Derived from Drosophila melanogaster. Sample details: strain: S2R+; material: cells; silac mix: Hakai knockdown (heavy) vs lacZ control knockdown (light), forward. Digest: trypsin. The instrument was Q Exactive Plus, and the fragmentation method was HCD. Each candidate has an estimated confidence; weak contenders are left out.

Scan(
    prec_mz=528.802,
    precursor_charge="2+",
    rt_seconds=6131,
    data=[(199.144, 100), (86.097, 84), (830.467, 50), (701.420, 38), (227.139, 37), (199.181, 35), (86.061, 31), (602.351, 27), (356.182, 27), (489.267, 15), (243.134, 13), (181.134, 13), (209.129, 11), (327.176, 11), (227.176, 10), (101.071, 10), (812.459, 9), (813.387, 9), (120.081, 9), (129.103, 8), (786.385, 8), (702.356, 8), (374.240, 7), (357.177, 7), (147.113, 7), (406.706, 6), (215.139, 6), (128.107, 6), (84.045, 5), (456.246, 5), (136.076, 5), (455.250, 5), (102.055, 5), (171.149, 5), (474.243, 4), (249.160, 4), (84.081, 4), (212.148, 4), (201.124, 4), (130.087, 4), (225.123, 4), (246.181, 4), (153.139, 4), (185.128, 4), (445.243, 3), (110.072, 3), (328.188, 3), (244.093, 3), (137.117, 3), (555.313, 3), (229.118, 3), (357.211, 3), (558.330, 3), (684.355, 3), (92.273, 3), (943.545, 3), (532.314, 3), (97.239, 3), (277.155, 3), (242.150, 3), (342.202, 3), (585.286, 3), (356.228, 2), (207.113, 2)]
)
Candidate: [Acetyl]-ALEVLDQVK (fair)
Precursor neutral mass: 1055.589 Da
Labelled peaks: 84.045 is immonium E-H2O; 84.081 is immonium K-NH3; 86.061 is a(1); 86.097 is immonium L/I; 101.071 is immonium Q; 102.055 is immonium E; 129.103 is y(1)-H2O; 130.087 is y(1)-NH3; 147.113 is y(1); 199.144 is a(2); 201.124 is int. EV-CO; 209.129 is b(2)-H2O; 215.139 is int. LE-CO; 225.123 is int. LE-H2O; 227.139 is b(2); 229.118 is int. EV; 243.134 is int. LE; 244.093 is int. DQ; 246.181 is y(2); 328.188 is a(3); 342.202 is int. LEV; 356.182 is b(3); 356.228 is y(3)-H2O; 357.177 is int. LDQ; 357.211 is y(3)-NH3; 374.240 is y(3); 455.250 is b(4); 456.246 is int. VLDQ; 489.267 is y(4); 602.351 is y(5); 701.420 is y(6); 812.459 is y(7)-H2O; 830.467 is y(7); 943.545 is y(8)